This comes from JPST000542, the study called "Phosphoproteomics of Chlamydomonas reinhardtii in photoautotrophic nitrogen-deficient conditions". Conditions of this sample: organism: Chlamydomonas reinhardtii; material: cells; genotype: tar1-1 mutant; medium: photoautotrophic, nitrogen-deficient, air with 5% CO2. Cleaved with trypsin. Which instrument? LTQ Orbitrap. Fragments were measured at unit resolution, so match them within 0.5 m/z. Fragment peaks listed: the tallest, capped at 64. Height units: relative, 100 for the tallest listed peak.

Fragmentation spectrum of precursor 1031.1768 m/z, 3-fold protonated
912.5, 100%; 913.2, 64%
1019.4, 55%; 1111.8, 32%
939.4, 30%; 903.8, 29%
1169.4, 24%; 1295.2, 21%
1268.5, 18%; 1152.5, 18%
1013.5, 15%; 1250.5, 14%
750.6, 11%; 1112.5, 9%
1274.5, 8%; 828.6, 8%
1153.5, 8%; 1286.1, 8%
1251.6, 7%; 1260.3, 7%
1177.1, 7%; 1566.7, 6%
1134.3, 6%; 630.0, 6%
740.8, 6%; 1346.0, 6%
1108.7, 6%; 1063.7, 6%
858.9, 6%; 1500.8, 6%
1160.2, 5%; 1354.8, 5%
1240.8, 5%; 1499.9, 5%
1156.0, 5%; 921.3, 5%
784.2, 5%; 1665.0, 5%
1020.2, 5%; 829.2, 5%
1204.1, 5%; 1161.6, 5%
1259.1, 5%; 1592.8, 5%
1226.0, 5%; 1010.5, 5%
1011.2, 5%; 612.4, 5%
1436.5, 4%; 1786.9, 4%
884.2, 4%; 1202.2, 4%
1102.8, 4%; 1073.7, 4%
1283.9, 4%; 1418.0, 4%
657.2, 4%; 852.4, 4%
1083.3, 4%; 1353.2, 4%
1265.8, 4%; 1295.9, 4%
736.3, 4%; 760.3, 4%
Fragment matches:
- y6, 612.4
- y13^2, 630.0
- b8-98, 657.2
- y16^2, 750.6
- y17^2, 828.6
- b9-18, 852.4
- y19-18^2, 903.8
- y19^2, 912.5
- y20-18^2 or y20-17^2, 939.4
- y22^2, 1019.4
- y24^2, 1083.3
- y25^2, 1111.8
- b27-98^2, 1156.0
- y12, 1161.6
- y26^2 or a14, 1169.4
- b15-18, 1250.5
- b15-18+i, 1251.6
- y28-98^2, 1260.3
- b15, 1268.5
- b17, 1436.5
- y16, 1499.9
- y16+i, 1500.8
- b18, 1592.8
Best candidate: AGSATSS(+79.97)LDGGAAAAPARPSGPPPQVGAPLGTPK, 25%; AGS(+79.97)ATSSLDGGAAAAPARPSGPPPQVGAPLGTPK, 25%; AGSATS(+79.97)SLDGGAAAAPARPSGPPPQVGAPLGTPK, 20%; AGSAT(+79.97)SSLDGGAAAAPARPSGPPPQVGAPLGTPK, 15%
The peaks do not settle the modification site.
Precursor neutral mass: 3090.509 Da